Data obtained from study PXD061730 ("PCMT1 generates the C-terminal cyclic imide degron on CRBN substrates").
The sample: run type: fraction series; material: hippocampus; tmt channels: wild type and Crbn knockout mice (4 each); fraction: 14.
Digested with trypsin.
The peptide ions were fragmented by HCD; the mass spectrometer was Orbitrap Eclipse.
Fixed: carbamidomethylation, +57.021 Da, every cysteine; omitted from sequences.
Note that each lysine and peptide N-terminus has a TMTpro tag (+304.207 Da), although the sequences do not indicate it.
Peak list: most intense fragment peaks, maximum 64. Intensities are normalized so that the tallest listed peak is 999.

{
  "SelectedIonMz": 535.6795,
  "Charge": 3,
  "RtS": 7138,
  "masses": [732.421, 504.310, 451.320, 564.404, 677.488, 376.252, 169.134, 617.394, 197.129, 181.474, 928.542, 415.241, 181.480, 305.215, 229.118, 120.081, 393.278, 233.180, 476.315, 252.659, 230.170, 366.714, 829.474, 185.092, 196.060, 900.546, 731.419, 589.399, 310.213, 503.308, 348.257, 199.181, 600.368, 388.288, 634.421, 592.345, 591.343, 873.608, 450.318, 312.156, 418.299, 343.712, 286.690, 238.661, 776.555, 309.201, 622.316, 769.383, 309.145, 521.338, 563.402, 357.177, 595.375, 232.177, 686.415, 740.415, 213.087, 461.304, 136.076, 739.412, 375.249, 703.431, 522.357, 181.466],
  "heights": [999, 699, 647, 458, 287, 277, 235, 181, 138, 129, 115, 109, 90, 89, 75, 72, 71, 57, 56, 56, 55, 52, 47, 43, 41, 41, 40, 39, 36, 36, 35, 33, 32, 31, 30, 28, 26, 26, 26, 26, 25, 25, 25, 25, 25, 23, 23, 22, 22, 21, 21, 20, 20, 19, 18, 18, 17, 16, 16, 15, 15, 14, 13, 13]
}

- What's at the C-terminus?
  Lysine, written K.

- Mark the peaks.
  451.320 = y1 +K | 564.404 = y2 +L | 677.488 = y3 +L | 776.555 = y4 +V | 873.608 = y5 +P | 376.252 = b1 +A | 504.310 = b2 +Q | 617.394 = b3 +I | 732.421 = b4 +D | 829.474 = b5 +P | 928.542 = b6 +V | 600.368 = b3-17 | 348.257 = a1 | 476.315 = a2 | 589.399 = a3 | 900.546 = a6 | 169.134 = internal PV-28 | 185.092 = internal DP-28 | 197.129 = internal PV | 213.087 = internal DP | 229.118 = internal ID | 310.213 = internal PVL | 312.156 = internal DPV | 357.177 = internal QID | 305.215 = intact tag

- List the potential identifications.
  AQIDPVLLK
Conf.: 99%

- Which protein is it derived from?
  Remodeling and spacing factor 1 (RSF1, Q96T23, Homo sapiens), residues 207 to 215; the same sequence is also encoded elsewhere (other genes: 1).

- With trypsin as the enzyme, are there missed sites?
  It has none.